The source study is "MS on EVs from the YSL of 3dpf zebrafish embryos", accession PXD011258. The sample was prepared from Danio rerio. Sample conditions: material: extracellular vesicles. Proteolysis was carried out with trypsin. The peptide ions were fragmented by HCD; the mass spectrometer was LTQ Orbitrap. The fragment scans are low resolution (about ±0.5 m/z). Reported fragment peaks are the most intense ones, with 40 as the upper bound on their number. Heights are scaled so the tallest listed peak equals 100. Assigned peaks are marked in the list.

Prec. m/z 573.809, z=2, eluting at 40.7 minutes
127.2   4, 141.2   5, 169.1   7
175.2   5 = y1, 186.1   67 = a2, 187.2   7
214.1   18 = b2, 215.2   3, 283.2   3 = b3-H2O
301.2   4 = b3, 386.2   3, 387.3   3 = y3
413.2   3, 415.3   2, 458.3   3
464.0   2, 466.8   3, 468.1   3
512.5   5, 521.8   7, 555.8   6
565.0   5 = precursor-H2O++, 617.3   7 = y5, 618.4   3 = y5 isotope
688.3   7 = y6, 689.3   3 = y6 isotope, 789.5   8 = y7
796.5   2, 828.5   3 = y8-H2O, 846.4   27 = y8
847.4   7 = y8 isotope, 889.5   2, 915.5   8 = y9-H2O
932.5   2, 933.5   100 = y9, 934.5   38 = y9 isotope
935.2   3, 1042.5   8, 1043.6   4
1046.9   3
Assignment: NVSGTATEVIR
Probability correct: 0.99
Calculated monoisotopic mass: 1145.6041 Da
Explained intensity: 79%
Cleavages seen: 7 of 10
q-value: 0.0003
Species: Danio rerio
Observed mass: 1145.603 Da
Residues the ladder does not order: N1-V2, T7-E8, V9-I10